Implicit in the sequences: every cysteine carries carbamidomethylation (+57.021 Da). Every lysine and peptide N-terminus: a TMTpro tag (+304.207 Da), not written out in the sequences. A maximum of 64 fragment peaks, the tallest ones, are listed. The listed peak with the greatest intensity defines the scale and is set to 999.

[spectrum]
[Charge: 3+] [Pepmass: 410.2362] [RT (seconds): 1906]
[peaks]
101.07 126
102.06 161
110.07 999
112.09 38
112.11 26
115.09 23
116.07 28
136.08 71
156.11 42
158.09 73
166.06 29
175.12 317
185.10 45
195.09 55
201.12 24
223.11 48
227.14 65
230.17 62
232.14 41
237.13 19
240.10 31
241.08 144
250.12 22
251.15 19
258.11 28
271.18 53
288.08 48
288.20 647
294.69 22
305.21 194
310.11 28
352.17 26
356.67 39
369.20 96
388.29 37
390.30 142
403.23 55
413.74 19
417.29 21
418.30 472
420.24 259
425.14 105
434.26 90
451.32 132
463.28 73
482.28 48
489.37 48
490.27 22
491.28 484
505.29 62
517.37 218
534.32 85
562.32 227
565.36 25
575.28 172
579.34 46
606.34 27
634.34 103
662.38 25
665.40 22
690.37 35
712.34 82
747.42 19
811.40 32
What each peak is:
m/z 175.12: y(1)+
m/z 288.20: y(2)+
m/z 403.23: y(3)+
m/z 575.28: y(5)+
m/z 712.34: y(6)+
m/z 356.67: y(6)++
m/z 811.40: y(7)+
m/z 418.30: b(1)+
m/z 517.37: b(2)+
m/z 413.74: b(5)++
m/z 158.09: y(1)-NH3+
m/z 271.18: y(2)-NH3+
m/z 390.30: a(1)+
m/z 489.37: a(2)+
m/z 195.09: internal-HG
m/z 237.13: internal-VH
m/z 288.08: internal-GDD
m/z 310.11: internal-HGD
m/z 425.14: internal-HGDD
m/z 110.07: imm. H
m/z 112.09: imm. R-NH3
m/z 305.21: cleaved tag
Peptide call: LVHGDDIR
Reliability: 99%
Modified residues: only the fixed ones; Mass error: -2.3 ppm; Explained intensity: 56%; Backbone bonds with an ion: 6 of 7; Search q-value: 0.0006

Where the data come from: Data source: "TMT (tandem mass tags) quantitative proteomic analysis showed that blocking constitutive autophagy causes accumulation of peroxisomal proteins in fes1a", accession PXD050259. The specimen is from Arabidopsis thaliana. Sample conditions: material: seedlings; medium: MS solid medium. The proteins underwent trypsin digestion. MS instrument: Q Exactive HF | fragmentation: HCD.